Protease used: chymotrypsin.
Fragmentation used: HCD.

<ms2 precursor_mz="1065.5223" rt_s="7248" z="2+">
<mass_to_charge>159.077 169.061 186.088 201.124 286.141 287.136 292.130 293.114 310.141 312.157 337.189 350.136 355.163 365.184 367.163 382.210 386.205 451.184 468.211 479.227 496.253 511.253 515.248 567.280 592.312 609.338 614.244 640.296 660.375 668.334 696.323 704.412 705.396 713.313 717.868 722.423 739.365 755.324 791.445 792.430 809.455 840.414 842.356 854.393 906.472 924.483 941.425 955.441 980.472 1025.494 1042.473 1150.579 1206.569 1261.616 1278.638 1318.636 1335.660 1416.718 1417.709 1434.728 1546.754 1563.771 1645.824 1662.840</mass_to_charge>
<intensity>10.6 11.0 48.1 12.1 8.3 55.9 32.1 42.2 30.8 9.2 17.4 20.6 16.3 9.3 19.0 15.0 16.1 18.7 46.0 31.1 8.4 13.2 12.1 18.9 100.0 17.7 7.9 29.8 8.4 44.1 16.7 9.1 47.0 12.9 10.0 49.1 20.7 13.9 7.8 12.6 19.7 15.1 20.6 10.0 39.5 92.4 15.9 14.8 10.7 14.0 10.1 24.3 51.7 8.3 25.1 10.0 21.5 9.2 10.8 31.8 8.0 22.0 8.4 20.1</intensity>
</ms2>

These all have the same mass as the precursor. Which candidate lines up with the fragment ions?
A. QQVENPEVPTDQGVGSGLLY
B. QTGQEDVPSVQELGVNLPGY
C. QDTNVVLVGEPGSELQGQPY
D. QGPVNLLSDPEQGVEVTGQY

Best fit: D

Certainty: 0.99
Assigned peaks:
- 159.077: int(TG)
- 169.061: b2-NH3
- 186.088: b2
- 201.124: int(LS)
- 286.141: int(GVE)
- 287.136: int(TGQ)
- 292.130: y2-H2O
- 293.114: y2-NH3
- 310.141: y2
- 350.136: y3-NH3
- 355.163: int(PEQ)
- 365.184: b4-NH3
- 367.163: y3
- 382.210: b4
- 386.205: int(VTGQ)
- 451.184: y4-NH3
- 468.211: y4
- 479.227: b5-NH3
- 496.253: b5
- 511.253: int(PEQGV)
- 567.280: y5
- 592.312: b6-NH3
- 609.338: b6
- 640.296: int(PEQGVE)
- 696.323: y6
- 704.412: b7-H2O
- 705.396: b7-NH3
- 722.423: b7
- 791.445: b8-H2O
- 792.430: b8-NH3
- 809.455: b8
- 906.472: b9-H2O
- 924.483: b9
- 980.472: y9
- 1150.579: b11
- 1206.569: y11
- 1261.616: b12-NH3
- 1278.638: b12
- 1318.636: b13-NH3
- 1335.660: b13
- 1416.718: b14-H2O
- 1417.709: b14-NH3
- 1434.728: b14
- 1546.754: b15-NH3
- 1563.771: b15
- 1645.824: b16-NH3
- 1662.840: b16